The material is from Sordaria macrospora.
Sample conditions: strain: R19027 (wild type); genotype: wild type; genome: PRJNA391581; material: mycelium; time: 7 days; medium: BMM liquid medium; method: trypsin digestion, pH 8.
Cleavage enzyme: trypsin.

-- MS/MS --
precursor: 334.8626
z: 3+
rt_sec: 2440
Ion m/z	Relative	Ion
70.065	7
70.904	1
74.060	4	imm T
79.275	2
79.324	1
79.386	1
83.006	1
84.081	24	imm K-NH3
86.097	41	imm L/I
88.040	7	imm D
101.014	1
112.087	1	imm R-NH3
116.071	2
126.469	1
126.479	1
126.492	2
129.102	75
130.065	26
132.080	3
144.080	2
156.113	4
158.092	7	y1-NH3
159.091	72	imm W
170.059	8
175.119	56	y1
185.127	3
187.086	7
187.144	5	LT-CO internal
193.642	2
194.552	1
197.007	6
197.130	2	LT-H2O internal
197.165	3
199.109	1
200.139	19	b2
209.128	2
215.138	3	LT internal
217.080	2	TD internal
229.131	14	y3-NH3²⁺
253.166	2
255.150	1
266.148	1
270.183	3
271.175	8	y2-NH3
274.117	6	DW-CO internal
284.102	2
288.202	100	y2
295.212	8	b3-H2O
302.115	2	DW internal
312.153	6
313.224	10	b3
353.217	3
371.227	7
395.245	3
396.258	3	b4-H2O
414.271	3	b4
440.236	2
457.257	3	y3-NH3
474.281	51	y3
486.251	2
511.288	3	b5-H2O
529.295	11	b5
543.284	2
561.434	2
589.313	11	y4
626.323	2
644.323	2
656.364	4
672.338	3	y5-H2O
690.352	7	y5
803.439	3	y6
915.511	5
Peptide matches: {"AKLTDWLR": 0.99}
Elemental formula: C46H75N13O12
Backbone bonds with an ion: 6 of 7
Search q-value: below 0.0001
Protein's organism: Sordaria macrospora
Measured neutral mass: 1001.566 Da